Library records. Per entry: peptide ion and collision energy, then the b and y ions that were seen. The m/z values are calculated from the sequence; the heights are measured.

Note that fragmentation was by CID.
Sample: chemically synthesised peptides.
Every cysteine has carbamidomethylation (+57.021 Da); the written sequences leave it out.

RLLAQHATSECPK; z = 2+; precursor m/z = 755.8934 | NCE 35
244.166:0.45 [y2],
270.192:0.02 [b2],
360.219:0.11 [b6++],
383.277:0.21 [b3],
404.196:0.34 [y3],
446.262:0.11 [b8++],
454.314:0.10 [b4],
465.211:0.04 [y8++],
489.778:0.10 [b9++],
529.240:0.04 [y9++],
533.239:0.14 [y4],
554.299:0.29 [b10++],
582.372:0.48 [b5],
620.271:0.44 [y5],
621.301:0.18 [y11++],
634.314:0.71 [b11++],
677.843:0.23 [y12++],
719.431:0.73 [b6],
721.319:0.57 [y6],
790.468:0.49 [b7],
792.356:0.31 [y7],
891.516:0.38 [b8],
929.415:0.24 [y8],
978.548:0.05 [b9],
1057.473:0.09 [y9],
1107.591:1.00 [b10],
1128.510:0.09 [y10],
1241.594:0.09 [y11],
1267.621:0.67 [b11],
1354.678:0.03 [y12],
1364.674:0.02 [b12]

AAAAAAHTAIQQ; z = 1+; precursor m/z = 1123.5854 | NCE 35
356.193:0.01 [b5],
427.230:0.01 [b6],
459.256:0.01 [y4],
560.304:0.01 [y5],
564.289:0.19 [b7],
665.337:0.29 [b8],
697.363:0.19 [y6],
736.374:0.40 [b9],
768.400:0.09 [y7],
839.437:0.05 [y8],
849.458:1.00 [b10],
910.474:0.06 [y9],
977.516:0.93 [b11],
981.511:0.08 [y10],
1052.548:0.01 [y11]

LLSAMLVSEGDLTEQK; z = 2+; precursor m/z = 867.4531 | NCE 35
275.171:0.04 [y2],
314.207:0.01 [b3],
385.245:0.07 [b4],
404.214:0.11 [y3],
460.222:0.01 [y8++],
505.262:0.25 [y4],
516.285:0.07 [b5],
553.272:0.02 [y10++],
618.346:0.10 [y5],
629.369:0.14 [b6],
675.334:0.01 [y12++],
728.438:0.31 [b7],
733.373:0.17 [y6],
754.369:0.06 [y14++],
790.394:0.56 [y7],
815.470:0.09 [b8],
919.437:0.28 [y8],
944.512:0.11 [b9],
1001.534:0.08 [b10],
1006.469:1.00 [y9],
1105.537:0.39 [y10],
1116.561:0.09 [b11],
1218.621:0.20 [y11],
1229.645:0.17 [b12],
1330.692:0.13 [b13],
1349.662:0.06 [y12],
1420.699:0.02 [y13],
1459.735:0.06 [b14],
1507.731:0.04 [y14],
1587.793:0.06 [b15]

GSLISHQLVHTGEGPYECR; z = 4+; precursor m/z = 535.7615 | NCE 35
168.078:0.01 [y2++],
175.119:0.01 [y1],
232.600:0.02 [y3++],
258.145:0.03 [b3],
298.164:0.01 [b6++],
314.131:0.01 [y4++],
335.150:0.10 [y2],
358.201:0.01 [b10+++],
362.658:0.16 [y5++],
371.229:0.02 [b4],
391.169:0.05 [y6++],
391.884:0.03 [b11+++],
410.891:0.01 [b12+++],
418.735:0.01 [b8++],
435.528:0.01 [y11+++],
453.905:0.01 [b13+++],
455.690:0.01 [y7++],
458.261:0.02 [b5],
464.192:0.35 [y3],
468.269:0.01 [b9++],
472.913:0.03 [b14+++],
473.222:0.03 [y12+++],
484.201:0.01 [y8++],
505.263:0.10 [b15+++],
515.909:0.02 [y13+++],
559.618:0.04 [b16+++],
561.595:0.01 [y14+++],
587.322:0.01 [b11++],
590.606:0.28 [y15+++],
595.320:0.01 [b6],
602.632:0.08 [b17+++],
603.254:0.08 [y10++],
615.833:0.01 [b12++],
627.255:0.16 [y4],
628.300:0.50 [y16+++],
652.788:0.02 [y11++],
665.995:0.48 [y17+++],
680.354:0.12 [b13++],
695.006:0.04 [y18+++],
708.865:1.00 [b14++],
709.330:1.00 [y12++],
723.378:0.01 [b7],
724.308:0.02 [y5],
757.392:0.07 [b15++],
773.359:0.01 [y13++],
781.330:0.01 [y6],
836.462:0.01 [b8],
838.923:0.10 [b16++],
841.889:0.01 [y14++],
885.405:0.01 [y15++],
903.444:0.01 [b17++],
910.372:0.01 [y7],
935.531:0.01 [b9],
967.394:0.01 [y8],
983.460:0.01 [b18++],
1068.442:0.01 [y9],
1072.590:0.01 [b10],
1230.659:0.01 [b12]

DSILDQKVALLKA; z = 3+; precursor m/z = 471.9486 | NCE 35
166.121:0.01 [y3++],
203.066:0.11 [b2],
218.150:0.03 [y2],
222.663:0.02 [y4++],
258.181:0.05 [y5++],
307.715:0.03 [y6++],
316.150:0.10 [b3],
331.234:0.11 [y3],
400.711:0.11 [b7++],
429.234:0.08 [b4],
435.792:0.51 [y8++],
444.318:0.38 [y4],
450.245:0.45 [b8++],
485.764:0.11 [b9++],
493.306:0.32 [y9++],
515.355:0.45 [y5],
542.306:0.07 [b10++],
544.261:0.06 [b5],
549.848:1.00 [y10++],
598.848:0.04 [b11++],
606.390:0.62 [y11++],
614.424:0.06 [y6],
649.906:0.03 [y12++],
662.895:0.09 [b12++],
672.320:0.03 [b6],
742.519:0.01 [y7],
800.415:0.10 [b7],
870.577:0.01 [y8],
899.483:0.02 [b8],
970.520:0.01 [b9],
985.604:0.01 [y9],
1083.604:0.01 [b10],
1098.688:0.01 [y10],
1196.688:0.01 [b11]

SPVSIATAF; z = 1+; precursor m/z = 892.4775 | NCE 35
284.160:0.05 [b3],
338.171:0.01 [y3],
371.193:0.02 [b4],
409.208:0.01 [y4],
484.277:0.10 [b5],
522.292:0.05 [y5],
555.314:0.41 [b6],
609.324:0.08 [y6],
656.361:0.29 [b7],
708.393:0.04 [y7],
727.398:1.00 [b8],
805.445:0.01 [y8]

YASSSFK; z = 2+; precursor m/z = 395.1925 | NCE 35
147.113:0.10 [y1],
235.108:0.40 [b2],
278.142:0.01 [y5++],
294.181:0.02 [y2],
313.661:0.01 [y6++],
322.140:0.04 [b3],
381.213:0.04 [y3],
409.172:0.01 [b4],
468.245:0.05 [y4],
496.204:0.01 [b5],
555.277:1.00 [y5],
626.314:0.16 [y6],
643.272:0.01 [b6]

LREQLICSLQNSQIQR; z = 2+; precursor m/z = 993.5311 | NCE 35
303.178:0.04 [y2],
399.235:0.16 [b3],
416.262:0.06 [y3],
500.766:0.01 [b8++],
527.294:0.10 [b4],
537.289:0.05 [y9++],
544.320:0.06 [y4],
557.308:0.01 [b9++],
617.304:0.02 [y10++],
621.337:0.02 [b10++],
631.352:0.17 [y5],
640.378:0.19 [b5],
678.359:0.04 [b11++],
721.875:0.05 [b12++],
730.388:0.03 [y12++],
745.395:0.27 [y6],
753.462:0.36 [b6],
785.904:0.05 [b13++],
794.417:0.05 [y13++],
842.446:0.06 [b14++],
858.939:0.02 [y14++],
873.454:0.19 [y7],
913.492:0.28 [b7],
936.989:0.16 [y15++],
986.538:0.17 [y8],
1000.524:0.05 [b8],
1073.570:0.48 [y9],
1113.609:0.21 [b9],
1233.600:1.00 [y10],
1241.667:0.39 [b10],
1346.685:0.54 [y11],
1355.710:0.32 [b11],
1442.742:0.17 [b12],
1459.769:0.31 [y12],
1570.801:0.30 [b13],
1587.827:0.20 [y13],
1683.885:0.24 [b14],
1716.870:0.36 [y14],
1811.943:0.51 [b15]

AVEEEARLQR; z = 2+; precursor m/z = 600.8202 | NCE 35
171.113:0.03 [b2],
175.119:0.18 [y1],
300.155:0.06 [b3],
303.178:0.15 [y2],
322.204:0.79 [y5++],
386.725:0.48 [y6++],
393.193:0.01 [b7++],
416.262:0.45 [y3],
429.198:0.08 [b4],
449.735:0.01 [b8++],
451.246:1.00 [y7++],
515.767:0.20 [y8++],
558.241:0.08 [b5],
565.302:0.10 [y9++],
572.363:0.05 [y4],
629.278:0.03 [b6],
643.400:0.22 [y5],
772.442:0.04 [y6],
785.379:0.25 [b7],
898.463:0.16 [b8],
901.485:0.04 [y7],
1026.521:0.78 [b9],
1030.528:0.03 [y8],
1129.596:0.01 [y9]

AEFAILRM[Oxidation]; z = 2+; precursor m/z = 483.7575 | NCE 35
166.053:0.20 [y1],
201.087:0.34 [b2],
274.665:0.01 [y4++],
322.154:0.48 [y2],
348.155:0.26 [b3],
383.718:0.80 [y6++],
401.235:0.06 [b7++],
419.193:0.42 [b4],
435.238:1.00 [y3],
448.239:0.03 [y7++],
532.277:0.52 [b5],
548.323:0.60 [y4],
619.360:0.47 [y5],
645.361:0.29 [b6],
766.428:0.86 [y6],
801.462:0.71 [b7],
895.471:0.01 [y7]

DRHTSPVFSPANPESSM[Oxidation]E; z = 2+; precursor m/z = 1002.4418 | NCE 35
295.096:0.01 [y2],
382.128:0.05 [y3],
409.194:0.04 [b3],
469.160:0.10 [y4],
510.242:0.05 [b4],
514.251:0.01 [b9++],
597.274:0.25 [b5],
598.202:0.03 [y5],
598.296:0.03 [b11++],
655.318:0.04 [b12++],
694.327:0.02 [b6],
695.255:0.72 [y6],
703.844:0.01 [b13++],
768.365:0.13 [b14++],
793.395:0.26 [b7],
809.298:0.16 [y7],
811.882:0.10 [b15++],
855.398:0.50 [b16++],
866.878:0.02 [y16++],
880.335:0.02 [y8],
928.915:0.21 [b17++],
940.464:0.70 [b8],
944.928:0.35 [y17++],
977.388:0.65 [y9],
1027.496:0.51 [b9],
1064.420:0.41 [y10],
1124.548:0.02 [b10],
1195.585:0.27 [b11],
1211.489:0.23 [y11],
1309.628:1.00 [b12],
1310.557:0.35 [y12],
1406.681:0.03 [b13],
1407.610:0.32 [y13],
1494.642:0.06 [y14],
1535.724:0.14 [b14],
1595.689:0.04 [y15],
1622.756:0.04 [b15],
1709.788:0.01 [b16],
1732.748:0.06 [y16]

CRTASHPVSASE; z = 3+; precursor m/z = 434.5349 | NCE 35
148.060:0.11 [y1],
159.073:0.01 [b2++],
209.597:0.01 [b3++],
235.092:0.06 [y2],
245.116:0.01 [b4++],
317.139:0.01 [b2],
357.161:0.05 [b6++],
363.674:0.01 [y7++],
393.162:0.01 [y4],
405.687:0.01 [b7++],
407.190:0.01 [y8++],
418.187:0.01 [b3],
455.222:0.03 [b8++],
492.230:0.01 [y5],
498.738:0.03 [b9++],
534.256:0.38 [b10++],
571.283:0.03 [y11++],
576.256:0.01 [b5],
577.772:1.00 [b11++],
589.283:0.01 [y6],
713.315:0.01 [b6],
726.342:0.01 [y7],
813.374:0.01 [y8]

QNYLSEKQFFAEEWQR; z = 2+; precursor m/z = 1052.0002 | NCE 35
303.178:0.01 [y2],
406.172:0.07 [b3],
489.257:0.26 [y3],
496.246:0.01 [b8++],
519.256:0.04 [b4],
606.288:0.03 [b5],
618.299:0.40 [y4],
643.314:0.01 [b10++],
684.838:0.10 [y10++],
735.331:0.06 [b6],
743.354:0.01 [b12++],
747.342:0.26 [y5],
749.360:0.04 [y11++],
792.876:0.12 [y12++],
807.875:0.01 [b13++],
818.379:0.58 [y6],
849.418:0.13 [y13++],
863.426:0.07 [b7],
930.949:0.31 [y14++],
965.448:0.63 [y7],
987.971:0.14 [y15++],
991.484:0.09 [b8],
1112.516:0.89 [y8],
1138.553:0.10 [b9],
1240.575:1.00 [y9],
1285.621:0.09 [b10],
1356.658:0.04 [b11],
1368.670:0.58 [y10],
1485.701:0.06 [b12],
1497.712:0.23 [y11],
1584.744:0.44 [y12],
1614.743:0.08 [b13],
1697.828:0.12 [y13],
1800.823:0.03 [b14],
1860.891:0.02 [y14],
1928.881:0.04 [b15],
1974.934:0.01 [y15]

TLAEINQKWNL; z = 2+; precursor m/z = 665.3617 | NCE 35
215.139:0.08 [b2],
246.145:0.10 [y2],
286.176:0.08 [b3],
415.219:0.19 [b4],
432.224:0.06 [y3],
449.753:0.01 [b8++],
458.256:0.01 [y7++],
522.777:0.01 [y8++],
528.303:0.27 [b5],
558.296:0.25 [y9++],
560.319:0.18 [y4],
599.814:1.00 [b10++],
642.346:0.08 [b6],
688.378:0.11 [y5],
770.404:0.13 [b7],
802.421:0.39 [y6],
898.499:0.16 [b8],
915.505:0.20 [y7],
1044.547:0.14 [y8],
1084.579:0.41 [b9],
1115.584:0.16 [y9],
1198.621:0.01 [b10]